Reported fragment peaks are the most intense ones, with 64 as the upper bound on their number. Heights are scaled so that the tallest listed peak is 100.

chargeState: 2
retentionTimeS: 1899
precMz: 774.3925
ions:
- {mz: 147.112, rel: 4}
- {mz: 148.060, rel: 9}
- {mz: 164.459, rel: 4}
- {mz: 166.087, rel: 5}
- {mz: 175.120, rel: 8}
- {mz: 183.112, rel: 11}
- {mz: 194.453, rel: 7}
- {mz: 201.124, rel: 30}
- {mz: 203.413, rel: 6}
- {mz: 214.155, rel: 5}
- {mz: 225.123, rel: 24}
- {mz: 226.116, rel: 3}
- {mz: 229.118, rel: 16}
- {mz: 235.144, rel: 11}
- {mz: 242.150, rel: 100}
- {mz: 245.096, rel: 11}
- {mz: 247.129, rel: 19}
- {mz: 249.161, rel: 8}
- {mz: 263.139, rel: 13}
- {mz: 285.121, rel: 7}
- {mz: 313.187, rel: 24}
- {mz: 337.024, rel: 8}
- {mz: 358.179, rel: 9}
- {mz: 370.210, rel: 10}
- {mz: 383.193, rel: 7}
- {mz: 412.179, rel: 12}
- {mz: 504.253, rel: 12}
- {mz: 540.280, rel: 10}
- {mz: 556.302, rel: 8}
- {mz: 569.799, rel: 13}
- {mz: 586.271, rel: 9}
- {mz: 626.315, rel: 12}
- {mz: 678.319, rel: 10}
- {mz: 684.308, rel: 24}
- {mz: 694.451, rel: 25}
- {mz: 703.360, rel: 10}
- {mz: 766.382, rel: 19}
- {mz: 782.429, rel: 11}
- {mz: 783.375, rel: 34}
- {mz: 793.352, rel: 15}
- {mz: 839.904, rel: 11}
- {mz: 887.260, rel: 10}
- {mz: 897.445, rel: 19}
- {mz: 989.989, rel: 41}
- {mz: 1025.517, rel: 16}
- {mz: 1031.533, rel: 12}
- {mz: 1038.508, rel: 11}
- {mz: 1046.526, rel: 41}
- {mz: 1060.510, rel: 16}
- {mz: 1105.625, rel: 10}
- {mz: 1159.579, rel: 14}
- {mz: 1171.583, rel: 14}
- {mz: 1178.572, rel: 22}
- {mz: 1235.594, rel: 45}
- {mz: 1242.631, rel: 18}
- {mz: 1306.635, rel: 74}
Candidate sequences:
- IQAGPADKPM(+15.99)IYVE, high
Formula: C69H110N16O22S | Precursor error: +0.2 ppm | Neutral mass: 1546.770 Da
Identified fragments:
148.060 → y1
214.155 → a2
225.123 → b2-NH3
229.118 → y2-H2O
235.144 → int(YV-CO)
242.150 → b2
245.096 → int(PM(+15.99))
247.129 → y2
263.139 → int(YV)
313.187 → b3
358.179 → int(PM(+15.99)I)
370.210 → b4
504.253 → b10-H2O^2+
569.799 → b11^2+
1025.517 → b10
1178.572 → y10
1235.594 → y11
1242.631 → y12-CH4SO
1306.635 → y12

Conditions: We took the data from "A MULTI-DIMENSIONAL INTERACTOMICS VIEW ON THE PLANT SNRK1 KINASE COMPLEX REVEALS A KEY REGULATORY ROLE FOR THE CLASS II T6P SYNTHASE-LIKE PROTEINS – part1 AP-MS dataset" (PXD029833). The sample material stems from Arabidopsis thaliana. Protease for the digest: trypsin.